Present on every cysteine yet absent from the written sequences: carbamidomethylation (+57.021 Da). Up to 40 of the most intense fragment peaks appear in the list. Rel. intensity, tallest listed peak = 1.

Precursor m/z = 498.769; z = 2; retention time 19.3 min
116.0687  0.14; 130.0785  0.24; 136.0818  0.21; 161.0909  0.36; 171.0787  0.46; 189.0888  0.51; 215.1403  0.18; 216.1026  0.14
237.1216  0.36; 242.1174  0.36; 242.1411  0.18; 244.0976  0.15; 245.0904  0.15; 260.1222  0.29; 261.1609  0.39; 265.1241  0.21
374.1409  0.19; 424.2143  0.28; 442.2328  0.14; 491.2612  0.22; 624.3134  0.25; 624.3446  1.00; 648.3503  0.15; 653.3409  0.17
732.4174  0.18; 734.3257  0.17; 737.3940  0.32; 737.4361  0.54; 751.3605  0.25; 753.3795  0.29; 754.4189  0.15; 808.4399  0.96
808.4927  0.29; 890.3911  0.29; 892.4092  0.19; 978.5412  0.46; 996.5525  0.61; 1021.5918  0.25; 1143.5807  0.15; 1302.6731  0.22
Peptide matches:
- STAISLYNK, probability 0.98
Modifications: none; Share of listed intensity explained: 41%; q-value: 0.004
Identified fragments:
261.1609 → y2 +NK
424.2143 → y3 +Y
624.3446 → y5 +SL
737.4361 → y6 +I
189.0888 → b2 +ST
260.1222 → b3 +A
171.0787 → b2-H2O
242.1174 → b3-H2O
442.2328 → b5-H2O
161.0909 → a2
996.5525 → precursor

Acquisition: The sample was prepared from Opisthorchis viverrini. 15k EVs trypsin-shaved for surface peptides; sonicated to release cargo; pellet solubilised in Triton X-100/SDS for membrane proteins; SDS-PAGE in-gel digestion; Zip-Tip desalting; nanoLC C18 3-40% acetonitrile gradient; TripleTOF 6600 positive-mode IDA. Sample details: material: extracellular vesicles pelleting at 15,000 g (microvesicles); extract: EV cargo (luminal) proteins. The peptides result from digestion with trypsin. Tandem mass spectra were obtained on TripleTOF 6600.